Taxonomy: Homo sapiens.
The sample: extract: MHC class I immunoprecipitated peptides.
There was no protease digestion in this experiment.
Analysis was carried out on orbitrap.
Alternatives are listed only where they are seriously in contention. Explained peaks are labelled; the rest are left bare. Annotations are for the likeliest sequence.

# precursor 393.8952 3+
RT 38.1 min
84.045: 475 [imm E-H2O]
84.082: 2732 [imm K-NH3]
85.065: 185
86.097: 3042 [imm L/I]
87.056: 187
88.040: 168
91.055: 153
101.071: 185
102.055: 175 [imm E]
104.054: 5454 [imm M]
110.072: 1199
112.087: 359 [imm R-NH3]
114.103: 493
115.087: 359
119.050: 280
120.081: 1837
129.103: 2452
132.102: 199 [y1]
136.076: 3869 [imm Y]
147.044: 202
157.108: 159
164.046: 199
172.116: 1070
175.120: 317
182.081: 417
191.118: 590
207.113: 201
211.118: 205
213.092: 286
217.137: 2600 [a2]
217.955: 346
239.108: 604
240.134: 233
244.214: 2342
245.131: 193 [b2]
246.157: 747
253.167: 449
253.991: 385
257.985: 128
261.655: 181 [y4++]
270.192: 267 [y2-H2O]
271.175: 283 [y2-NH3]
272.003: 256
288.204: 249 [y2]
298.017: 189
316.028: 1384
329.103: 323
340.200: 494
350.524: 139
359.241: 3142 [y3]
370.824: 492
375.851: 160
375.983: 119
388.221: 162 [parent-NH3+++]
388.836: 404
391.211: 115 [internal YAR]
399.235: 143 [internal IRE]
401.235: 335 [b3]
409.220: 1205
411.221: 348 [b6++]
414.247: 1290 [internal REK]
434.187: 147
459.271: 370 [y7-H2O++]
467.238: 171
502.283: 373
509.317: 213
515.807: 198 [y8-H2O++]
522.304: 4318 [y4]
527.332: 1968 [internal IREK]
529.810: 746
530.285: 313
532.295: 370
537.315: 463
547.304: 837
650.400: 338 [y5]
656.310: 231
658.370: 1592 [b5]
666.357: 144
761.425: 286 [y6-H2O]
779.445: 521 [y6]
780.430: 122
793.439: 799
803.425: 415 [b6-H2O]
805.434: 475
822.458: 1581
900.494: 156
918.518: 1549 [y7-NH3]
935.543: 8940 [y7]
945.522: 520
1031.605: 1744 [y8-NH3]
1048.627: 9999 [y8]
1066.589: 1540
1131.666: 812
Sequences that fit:
1) MIREKYARL | confident
Mods: none
Calculated mass: 1178.6594 Da
Error: +3.7 ppm
Share of listed intensity explained: 65%
Cleavages seen: 8 of 8
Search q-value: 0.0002
Residues the ladder does not order: none